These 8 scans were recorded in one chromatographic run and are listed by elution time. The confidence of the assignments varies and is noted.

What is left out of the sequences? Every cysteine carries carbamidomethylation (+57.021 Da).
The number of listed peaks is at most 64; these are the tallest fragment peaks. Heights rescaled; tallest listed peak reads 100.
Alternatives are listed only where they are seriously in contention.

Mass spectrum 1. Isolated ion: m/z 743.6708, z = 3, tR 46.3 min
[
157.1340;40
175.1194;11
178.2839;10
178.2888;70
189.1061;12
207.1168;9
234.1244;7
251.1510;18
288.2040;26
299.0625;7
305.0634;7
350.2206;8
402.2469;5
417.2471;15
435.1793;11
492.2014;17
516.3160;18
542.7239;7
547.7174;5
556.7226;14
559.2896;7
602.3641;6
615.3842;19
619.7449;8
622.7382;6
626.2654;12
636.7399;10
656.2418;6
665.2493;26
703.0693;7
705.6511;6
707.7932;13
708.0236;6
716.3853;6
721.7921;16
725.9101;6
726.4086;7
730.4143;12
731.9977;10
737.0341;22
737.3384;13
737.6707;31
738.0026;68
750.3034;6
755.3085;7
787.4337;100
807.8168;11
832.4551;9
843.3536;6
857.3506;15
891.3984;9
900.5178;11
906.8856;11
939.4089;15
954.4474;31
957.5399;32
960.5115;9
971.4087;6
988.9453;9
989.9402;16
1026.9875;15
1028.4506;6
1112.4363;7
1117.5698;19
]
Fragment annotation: 175.1194 = y1 +R | 288.2040 = y2 +I | 417.2471 = y3 +E | 516.3160 = y4 +V | 615.3842 = y5 +V | 730.4143 = y6 +D | 787.4337 = y7 +G | 900.5178 = y8 +I | 957.5399 = y9 +G | 1117.5698 = y10 +C | 559.2896 = y10^2+ | 989.9402 = y17^2+ | 251.1510 = b2 +LH | 350.2206 = b3 +V | 626.2654 = b5 +HD[Cation:Al] | 755.3085 = b6 +E | 435.1793 = b7^2+ +N | 492.2014 = b8^2+ +N | 1112.4363 = b9 +E | 556.7226 = b9^2+ | 636.7399 = b10^2+ +C | 665.2493 = b11^2+ +G | 721.7921 = b12^2+ +I | 750.3034 = b13^2+ +G | 807.8168 = b14^2+ +D | 857.3506 = b15^2+ +V | 906.8856 = b16^2+ +V | 971.4087 = b17^2+ +E | 547.7174 = b9-H2O^2+ | 656.2418 = b11-H2O^2+ | 737.6707 = precursor-H2O^3+ | 738.0026 = precursor-NH3^3+
Proposed peptide: LHVHDENNECGIGDVVEIR + an aluminium ion in place of three protons (+23.958 Da) (site open)
Est. probability: 0.90
Measured neutral mass: 2227.991 Da

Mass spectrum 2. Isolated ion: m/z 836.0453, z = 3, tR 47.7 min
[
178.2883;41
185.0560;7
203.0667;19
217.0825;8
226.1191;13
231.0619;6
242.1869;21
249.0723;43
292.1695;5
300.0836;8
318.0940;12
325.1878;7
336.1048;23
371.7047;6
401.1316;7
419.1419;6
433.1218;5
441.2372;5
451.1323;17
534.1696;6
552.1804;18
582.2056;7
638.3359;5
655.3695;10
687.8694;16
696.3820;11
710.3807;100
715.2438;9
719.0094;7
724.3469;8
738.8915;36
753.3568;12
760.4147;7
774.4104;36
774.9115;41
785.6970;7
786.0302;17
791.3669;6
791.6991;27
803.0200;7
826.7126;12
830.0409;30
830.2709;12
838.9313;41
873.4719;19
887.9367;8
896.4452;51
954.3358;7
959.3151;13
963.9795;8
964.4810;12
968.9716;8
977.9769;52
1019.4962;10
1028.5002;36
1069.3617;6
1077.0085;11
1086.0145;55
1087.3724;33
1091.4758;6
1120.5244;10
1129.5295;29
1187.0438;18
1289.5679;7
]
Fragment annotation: no ion series assigned
Proposed peptide: no confident match
Measured neutral mass: 2505.114 Da

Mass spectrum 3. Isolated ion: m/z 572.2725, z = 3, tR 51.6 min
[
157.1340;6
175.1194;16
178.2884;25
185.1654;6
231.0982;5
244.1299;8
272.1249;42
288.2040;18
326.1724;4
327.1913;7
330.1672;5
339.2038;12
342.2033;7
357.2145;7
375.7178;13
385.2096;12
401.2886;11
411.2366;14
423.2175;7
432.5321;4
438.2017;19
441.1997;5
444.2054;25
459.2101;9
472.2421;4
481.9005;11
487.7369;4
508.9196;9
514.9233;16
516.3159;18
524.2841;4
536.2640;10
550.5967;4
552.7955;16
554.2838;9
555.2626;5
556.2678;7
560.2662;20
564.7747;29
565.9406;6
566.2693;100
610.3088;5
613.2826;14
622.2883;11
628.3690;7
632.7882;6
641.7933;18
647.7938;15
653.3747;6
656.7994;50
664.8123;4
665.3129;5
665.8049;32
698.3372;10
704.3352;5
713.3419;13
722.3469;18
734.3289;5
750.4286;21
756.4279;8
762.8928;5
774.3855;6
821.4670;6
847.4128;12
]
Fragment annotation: 175.1194 = y1 +R | 288.2040 = y2 +L | 401.2886 = y3 +I | 516.3159 = y4 +D | 653.3747 = y5 +H | 327.1913 = y5^2+ | 750.4286 = y6 +P | 375.7178 = y6^2+ | 821.4670 = y7 +A | 411.2366 = y7^2+ | 487.7369 = y8^2+ +E[Cation:Al] | 536.2640 = y9^2+ +P | 564.7747 = y10^2+ +G | 622.2883 = y11^2+ +D | 665.8049 = y12^2+ +S | 722.3469 = y13^2+ +I | 481.9005 = y13^3+ | 514.9233 = y14^3+ +V | 272.1249 = b3 +GDV | 385.2096 = b4 +I | 472.2421 = b5 +S | 613.2826 = y11-H2O^2+ | 656.7994 = y12-H2O^2+ | 713.3419 = y13-H2O^2+ | 244.1299 = a3 | 357.2145 = a4 | 566.2693 = precursor-H2O^3+ | 342.2033 = int DIL
Proposed peptide: GDVISDGPEAPHDILR with an aluminium ion in place of three protons (+23.958 Da) (unlocalised)
Est. probability: 0.90
Measured neutral mass: 1713.796 Da

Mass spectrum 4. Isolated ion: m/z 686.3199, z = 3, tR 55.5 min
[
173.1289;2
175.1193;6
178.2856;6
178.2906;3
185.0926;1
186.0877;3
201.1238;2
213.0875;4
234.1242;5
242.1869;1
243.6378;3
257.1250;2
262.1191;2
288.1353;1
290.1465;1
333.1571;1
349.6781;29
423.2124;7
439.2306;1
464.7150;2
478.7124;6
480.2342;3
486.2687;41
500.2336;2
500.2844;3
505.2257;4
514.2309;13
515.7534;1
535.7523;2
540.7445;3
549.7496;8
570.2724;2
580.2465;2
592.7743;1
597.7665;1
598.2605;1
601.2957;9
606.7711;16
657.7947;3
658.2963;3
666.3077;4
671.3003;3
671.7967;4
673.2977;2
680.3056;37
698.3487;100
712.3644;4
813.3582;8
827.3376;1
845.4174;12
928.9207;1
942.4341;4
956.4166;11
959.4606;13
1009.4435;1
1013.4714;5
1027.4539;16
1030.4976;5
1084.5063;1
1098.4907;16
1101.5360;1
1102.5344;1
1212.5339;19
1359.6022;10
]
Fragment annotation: 175.1193 = y1 +R | 290.1465 = y2 +D | 486.2687 = y4 +PV | 243.6378 = y4^2+ | 601.2957 = y5 +D | 698.3487 = y6 +P | 349.6781 = y6^2+ | 845.4174 = y7 +F | 423.2124 = y7^2+ | 959.4606 = y8 +N | 480.2342 = y8^2+ | 1030.4976 = y9 +A | 515.7534 = y9^2+ | 1101.5360 = y10 +A | 928.9207 = y16^2+ | 201.1238 = b2 +TV | 439.2306 = b4 +TH | 570.2724 = b5 +M | 813.3582 = b7 +QD | 956.4166 = b8 +E[Methyl] | 478.7124 = b8^2+ | 1027.4539 = b9 +A | 514.2309 = b9^2+ | 1098.4907 = b10 +A | 549.7496 = b10^2+ | 1212.5339 = b11 +N | 606.7711 = b11^2+ | 1359.6022 = b12 +F | 680.3056 = b12^2+ | 942.4341 = y8-NH3 | 1013.4714 = y9-NH3 | 1084.5063 = y10-NH3 | 1009.4435 = b9-H2O | 505.2257 = b9-H2O^2+ | 540.7445 = b10-H2O^2+ | 597.7665 = b11-H2O^2+ | 598.2605 = b11-NH3^2+ | 671.3003 = b12-H2O^2+ | 671.7967 = b12-NH3^2+ | 173.1289 = a2 | 185.0926 = int PD-CO | 186.0877 = int AN | 213.0875 = int PD | 234.1242 = int NF-CO | 257.1250 = int AAN | 262.1191 = int NF | 333.1571 = int ANF | 1102.5344 = y10 isotope
Proposed peptide: TVTHMQDE[Methyl]AANFPDPVDR
Est. probability: 0.85
PTMs: methylation on E8
Measured neutral mass: 2055.938 Da
Order taken from the database: T1-V2, T3-H4, Q6-D7, P15-V16

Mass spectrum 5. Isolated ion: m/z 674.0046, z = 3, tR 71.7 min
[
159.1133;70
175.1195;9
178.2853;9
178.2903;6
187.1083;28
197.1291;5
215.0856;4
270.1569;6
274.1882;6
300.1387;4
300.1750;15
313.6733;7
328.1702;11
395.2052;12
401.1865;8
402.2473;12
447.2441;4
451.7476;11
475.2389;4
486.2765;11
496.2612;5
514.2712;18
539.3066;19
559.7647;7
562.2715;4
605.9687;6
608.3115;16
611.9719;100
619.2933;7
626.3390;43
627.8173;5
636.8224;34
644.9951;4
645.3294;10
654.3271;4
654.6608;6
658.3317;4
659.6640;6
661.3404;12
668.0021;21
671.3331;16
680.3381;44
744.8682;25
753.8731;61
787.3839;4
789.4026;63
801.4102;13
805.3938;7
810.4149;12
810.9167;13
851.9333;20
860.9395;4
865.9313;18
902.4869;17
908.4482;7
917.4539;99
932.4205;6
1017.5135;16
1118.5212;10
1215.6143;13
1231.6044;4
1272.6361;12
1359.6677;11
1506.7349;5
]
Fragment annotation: 175.1195 = y1 +R | 274.1882 = y2 +V | 402.2473 = y3 +Q | 539.3066 = y4 +H | 270.1569 = y4^2+ | 626.3390 = y5 +S | 313.6733 = y5^2+ | 789.4026 = y6 +Y | 395.2052 = y6^2+ | 902.4869 = y7 +I | 451.7476 = y7^2+ | 1017.5135 = y8 +D | 1215.6143 = y10 +PT | 608.3115 = y10^2+ | 1272.6361 = y11 +G | 636.8224 = y11^2+ | 1359.6677 = y12 +S | 680.3381 = y12^2+ | 1506.7349 = y13 +F | 753.8731 = y13^2+ | 810.4149 = y14^2+ +L | 851.9333 = y15^2+ +T[Dehydrated] | 917.4539 = y16^2+ +M | 611.9719 = y16^3+ | 644.9951 = y17^3+ +V | 187.1083 = b2 +SV | 401.1865 = b4 +MT[Dehydrated] | 514.2712 = b5 +L | 661.3404 = b6 +F | 805.3938 = b8 +SG | 1118.5212 = b11 +PTD | 1231.6044 = b12 +I | 627.8173 = y11-H2O^2+ | 671.3331 = y12-H2O^2+ | 744.8682 = y13-H2O^2+ | 801.4102 = y14-H2O^2+ | 908.4482 = y16-H2O^2+ | 300.1387 = b3-H2O | 496.2612 = b5-H2O | 787.3839 = b8-H2O | 159.1133 = a2 | 486.2765 = a5 | 668.0021 = precursor-H2O^3+ | 197.1291 = int T[Dehydrated]L | 215.0856 = int MT[Dehydrated] | 328.1702 = int MT[Dehydrated]L | 475.2389 = int MT[Dehydrated]LF | 810.9167 = y14^2+ isotope
Proposed peptide: SVMT[Dehydrated]LFSGPTDIYSHQVR
Est. probability: 0.85
PTMs: dehydration on T4
Measured neutral mass: 2018.992 Da
Order taken from the database: P9-T10

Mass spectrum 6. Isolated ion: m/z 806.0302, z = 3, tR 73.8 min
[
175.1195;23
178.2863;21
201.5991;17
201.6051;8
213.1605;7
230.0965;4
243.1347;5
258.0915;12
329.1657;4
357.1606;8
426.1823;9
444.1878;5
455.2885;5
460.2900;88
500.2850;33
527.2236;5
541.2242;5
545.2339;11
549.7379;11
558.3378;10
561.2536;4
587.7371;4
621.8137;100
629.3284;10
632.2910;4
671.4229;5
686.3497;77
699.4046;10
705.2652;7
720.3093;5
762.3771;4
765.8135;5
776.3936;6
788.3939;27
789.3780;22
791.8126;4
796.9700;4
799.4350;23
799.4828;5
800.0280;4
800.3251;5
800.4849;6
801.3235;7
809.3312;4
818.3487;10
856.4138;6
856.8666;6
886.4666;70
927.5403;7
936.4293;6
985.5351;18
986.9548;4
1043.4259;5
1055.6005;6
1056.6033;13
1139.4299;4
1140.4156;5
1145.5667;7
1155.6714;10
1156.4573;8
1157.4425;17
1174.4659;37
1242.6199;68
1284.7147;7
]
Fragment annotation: 175.1195 = y1 +R | 500.2850 = y4 +PVE | 629.3284 = y5 +E | 686.3497 = y6 +G | 799.4350 = y7 +L | 886.4666 = y8 +S | 985.5351 = y9 +V | 1145.5667 = y10 +C | 1242.6199 = y11 +P | 621.8137 = y11^2+ | 856.4138 = y15^2+ | 936.4293 = y16^2+ +C | 986.9548 = y17^2+ +T | 444.1878 = b4 | 545.2339 = b5 +T | 705.2652 = b6 +C | 818.3487 = b7 +I | 1043.4259 = b9 +N[Ammonia-loss]Q | 1174.4659 = b10 +M | 527.2236 = b5-H2O | 801.3235 = b7-NH3 | 1156.4573 = b10-H2O | 1157.4425 = b10-NH3 | 800.0280 = precursor-H2O^3+ | 230.0965 = int PC-CO | 258.0915 = int PC | 357.1606 = int QMP
Proposed peptide: SNQNTCIN[Ammonia-loss]QMPCVSLGEPVER
Est. probability: 0.55
Also possible: SNQNTCINQ[Ammonia-loss]MPCVSLGEPVER, probability 0.20
Measured neutral mass: 2415.069 Da

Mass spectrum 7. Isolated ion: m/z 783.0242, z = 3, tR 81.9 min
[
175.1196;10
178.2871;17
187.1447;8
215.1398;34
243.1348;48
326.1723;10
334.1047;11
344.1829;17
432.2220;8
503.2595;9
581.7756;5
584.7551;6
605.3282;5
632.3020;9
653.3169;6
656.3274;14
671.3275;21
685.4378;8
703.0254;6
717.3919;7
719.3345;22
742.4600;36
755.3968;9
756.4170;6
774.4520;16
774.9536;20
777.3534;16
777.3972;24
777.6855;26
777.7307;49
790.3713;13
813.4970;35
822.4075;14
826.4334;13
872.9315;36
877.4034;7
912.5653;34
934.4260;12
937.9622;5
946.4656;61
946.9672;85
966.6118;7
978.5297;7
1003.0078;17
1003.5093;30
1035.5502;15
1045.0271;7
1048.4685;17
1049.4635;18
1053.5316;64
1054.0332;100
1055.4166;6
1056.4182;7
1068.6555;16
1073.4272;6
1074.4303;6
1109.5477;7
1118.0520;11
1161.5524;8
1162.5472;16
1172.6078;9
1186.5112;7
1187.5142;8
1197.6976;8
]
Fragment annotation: 175.1196 = y1 +R | 432.2220 = y4 +DAA | 503.2595 = y5 +A | 632.3020 = y6 +E | 719.3345 = y7 +S | 790.3713 = y8 +A | 877.4034 = y9 +S | 934.4260 = y10 +G | 1048.4685 = y11 +N | 1161.5524 = y12 +I | 334.1047 = b2 +DW[Dioxidation] | 1073.4272 = b8 | 1186.5112 = b9 +I | 1055.4166 = b8-H2O | 777.3534 = precursor-NH3^3+ | 777.6855 = precursor-NH3^3+ isotope | 1049.4635 = y11 isotope | 1056.4182 = b8-H2O isotope | 1074.4303 = b8 isotope | 1187.5142 = b9 isotope
Proposed peptide: DW[Dioxidation]YTLM[Oxidation]NTIINGSASEADAAR
Est. probability: 0.40
Measured neutral mass: 2346.051 Da

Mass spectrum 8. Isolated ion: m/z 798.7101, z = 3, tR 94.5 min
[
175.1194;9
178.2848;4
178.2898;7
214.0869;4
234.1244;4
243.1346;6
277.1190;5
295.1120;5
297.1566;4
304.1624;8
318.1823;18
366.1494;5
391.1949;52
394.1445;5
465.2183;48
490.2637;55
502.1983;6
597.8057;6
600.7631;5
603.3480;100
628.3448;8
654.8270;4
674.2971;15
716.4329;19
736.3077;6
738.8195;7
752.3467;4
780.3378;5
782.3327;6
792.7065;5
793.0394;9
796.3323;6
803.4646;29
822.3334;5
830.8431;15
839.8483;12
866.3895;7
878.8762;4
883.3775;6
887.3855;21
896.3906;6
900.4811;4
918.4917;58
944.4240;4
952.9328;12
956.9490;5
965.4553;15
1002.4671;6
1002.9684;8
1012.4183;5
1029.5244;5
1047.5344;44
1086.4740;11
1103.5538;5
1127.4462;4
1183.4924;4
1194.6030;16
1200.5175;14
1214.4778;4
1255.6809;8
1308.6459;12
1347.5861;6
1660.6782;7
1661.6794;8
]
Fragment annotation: 175.1194 = y1 +R | 304.1624 = y2 +E | 391.1949 = y3 +S | 490.2637 = y4 +V | 603.3480 = y5 +L | 716.4329 = y6 +I | 803.4646 = y7 +S | 918.4917 = y8 +D | 1047.5344 = y9 +E | 1194.6030 = y10 +F | 597.8057 = y10^2+ | 1308.6459 = y11 +N | 654.8270 = y11^2+ | 965.4553 = y16^2+ | 318.1823 = b3 +VAF | 465.2183 = b4 +M[Oxidation] | 752.3467 = b6 +PW[Trp->Kynurenin] | 866.3895 = b7 +N | 1086.4740 = b9 +GY | 1200.5175 = b10 +N | 1347.5861 = b11 +F | 900.4811 = y8-H2O | 1029.5244 = y9-H2O | 956.9490 = y16-NH3^2+ | 1183.4924 = b10-NH3 | 1660.6782 = b14-H2O | 792.7065 = precursor-H2O^3+ | 793.0394 = precursor-NH3^3+ | 277.1190 = int FE | 295.1120 = int FM[Oxidation] | 366.1494 = int AFM[Oxidation] | 736.3077 = int PW[Trp->Kynurenin]NGYN | 1661.6794 = b14-H2O isotope
Proposed peptide: VAFM[Oxidation]PW[Trp->Kynurenin]NGYNFEDSILVSER
Est. probability: 0.85
PTMs: oxidation on M4 and oxidation to kynurenine on W6
Measured neutral mass: 2393.108 Da
Order taken from the database: V1-F3, P5-W6, G8-Y9

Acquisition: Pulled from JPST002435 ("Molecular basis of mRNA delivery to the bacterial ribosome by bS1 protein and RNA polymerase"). In terms of species, the sample is from Escherichia coli. Sample conditions: fraction: peptide SEC fraction 9. Digestion protease: trypsin. For these measurements the instrument was Orbitrap Fusion Lumos and fragmentation was done by HCD.